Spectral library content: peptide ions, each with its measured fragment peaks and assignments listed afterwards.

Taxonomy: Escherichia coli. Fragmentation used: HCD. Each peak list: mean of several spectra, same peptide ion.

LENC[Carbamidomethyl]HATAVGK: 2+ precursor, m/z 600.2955
129.102	272	y1-H2O
147.113	164	y1
175.119	143	?
204.135	535	y2
215.139	150	a2
230.077	287	?
243.134	171	b2
303.204	109	y3
303.415	216	?
432.256	226	?
479.232	300	y9++
580.794	152	?
616.312	331	?
680.340	130	?
683.384	113	y7
728.868	999	?
785.887	261	?
843.401	189	?
848.395	148	?
848.891	220	?
897.386	118	b8
957.454	162	y9
996.450	137	b9
Conf.: 99%